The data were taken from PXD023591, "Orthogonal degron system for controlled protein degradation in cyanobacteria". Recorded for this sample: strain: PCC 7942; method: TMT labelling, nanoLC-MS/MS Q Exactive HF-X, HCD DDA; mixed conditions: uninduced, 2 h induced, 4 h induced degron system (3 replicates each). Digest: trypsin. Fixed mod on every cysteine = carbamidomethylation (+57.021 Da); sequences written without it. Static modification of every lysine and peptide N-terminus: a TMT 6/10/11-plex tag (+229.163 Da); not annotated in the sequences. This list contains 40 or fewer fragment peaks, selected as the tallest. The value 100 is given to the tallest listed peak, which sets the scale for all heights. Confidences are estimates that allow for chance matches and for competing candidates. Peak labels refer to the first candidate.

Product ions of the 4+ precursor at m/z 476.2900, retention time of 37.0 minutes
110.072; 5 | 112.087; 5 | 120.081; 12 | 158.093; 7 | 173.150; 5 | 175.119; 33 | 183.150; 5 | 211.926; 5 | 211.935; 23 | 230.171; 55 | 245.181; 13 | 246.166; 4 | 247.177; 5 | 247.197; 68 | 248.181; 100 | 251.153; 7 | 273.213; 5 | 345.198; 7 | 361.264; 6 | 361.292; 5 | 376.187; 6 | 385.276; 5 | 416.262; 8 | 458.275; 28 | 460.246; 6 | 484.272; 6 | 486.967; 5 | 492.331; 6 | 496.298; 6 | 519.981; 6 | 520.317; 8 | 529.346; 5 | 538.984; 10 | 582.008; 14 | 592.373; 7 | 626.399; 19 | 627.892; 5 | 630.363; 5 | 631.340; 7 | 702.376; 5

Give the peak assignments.
- 112.09: imm R-NH3
- 120.08: imm F
- 158.09: y1-NH3+
- 175.12: y1+
- 230.17: tag ion
- 251.15: b2++
- 345.20: b1+
- 416.26: y4+
- 460.25: b6++
- 484.27: b2-NH3+
- 492.33: y7++
- 496.30: b9+++
- 519.98: b10+++
- 520.32: b10+++ iso1
- 529.35: y5+
- 538.98: b11+++
- 592.37: y9++
- 626.40: y6+
- 627.89: y10++
- 630.36: b3-H2O+
- 631.34: b3-NH3+
- 702.38: b4-NH3+

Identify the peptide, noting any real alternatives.
- DRFAAEKPLAGIR: 99%